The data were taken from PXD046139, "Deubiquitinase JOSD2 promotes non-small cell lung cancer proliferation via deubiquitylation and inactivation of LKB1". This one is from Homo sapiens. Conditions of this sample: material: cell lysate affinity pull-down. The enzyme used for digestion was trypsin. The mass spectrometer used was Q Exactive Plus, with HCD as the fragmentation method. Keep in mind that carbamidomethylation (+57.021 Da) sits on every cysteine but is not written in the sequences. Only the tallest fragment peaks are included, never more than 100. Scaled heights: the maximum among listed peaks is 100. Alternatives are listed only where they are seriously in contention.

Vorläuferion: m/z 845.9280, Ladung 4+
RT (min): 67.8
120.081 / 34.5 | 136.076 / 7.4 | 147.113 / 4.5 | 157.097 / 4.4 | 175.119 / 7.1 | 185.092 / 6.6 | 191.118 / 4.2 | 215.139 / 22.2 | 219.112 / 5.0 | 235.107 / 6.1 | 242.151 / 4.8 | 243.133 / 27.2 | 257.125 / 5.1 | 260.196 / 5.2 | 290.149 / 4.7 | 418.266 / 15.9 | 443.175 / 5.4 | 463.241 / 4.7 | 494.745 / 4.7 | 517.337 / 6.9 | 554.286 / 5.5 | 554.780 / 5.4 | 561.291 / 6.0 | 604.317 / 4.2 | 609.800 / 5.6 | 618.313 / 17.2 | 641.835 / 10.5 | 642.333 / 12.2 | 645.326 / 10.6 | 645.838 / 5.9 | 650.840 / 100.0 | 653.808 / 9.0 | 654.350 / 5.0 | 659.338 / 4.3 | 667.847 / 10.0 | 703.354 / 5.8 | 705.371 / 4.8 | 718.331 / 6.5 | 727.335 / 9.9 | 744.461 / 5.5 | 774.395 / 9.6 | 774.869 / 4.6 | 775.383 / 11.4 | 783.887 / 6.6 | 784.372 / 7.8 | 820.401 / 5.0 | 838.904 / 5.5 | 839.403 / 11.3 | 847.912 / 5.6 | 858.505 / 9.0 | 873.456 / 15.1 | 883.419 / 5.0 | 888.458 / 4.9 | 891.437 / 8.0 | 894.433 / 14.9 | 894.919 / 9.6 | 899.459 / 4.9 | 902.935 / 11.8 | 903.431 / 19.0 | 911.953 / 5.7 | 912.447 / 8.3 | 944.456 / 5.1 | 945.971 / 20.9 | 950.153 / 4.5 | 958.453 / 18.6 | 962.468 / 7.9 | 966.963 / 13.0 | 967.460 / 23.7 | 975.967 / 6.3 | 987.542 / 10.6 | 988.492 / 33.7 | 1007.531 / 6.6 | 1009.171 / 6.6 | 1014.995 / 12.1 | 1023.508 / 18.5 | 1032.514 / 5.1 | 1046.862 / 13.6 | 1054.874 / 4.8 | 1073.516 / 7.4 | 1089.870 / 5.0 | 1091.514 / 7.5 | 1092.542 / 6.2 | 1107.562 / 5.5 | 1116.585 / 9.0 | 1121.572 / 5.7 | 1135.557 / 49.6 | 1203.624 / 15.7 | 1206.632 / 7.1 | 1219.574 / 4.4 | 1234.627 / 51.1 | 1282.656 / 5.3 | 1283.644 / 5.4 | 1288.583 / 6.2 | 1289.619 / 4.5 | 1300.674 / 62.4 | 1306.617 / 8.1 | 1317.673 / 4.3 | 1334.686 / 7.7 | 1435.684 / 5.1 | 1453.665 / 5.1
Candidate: no reliable match
Precursor neutral mass: 3379.683 Da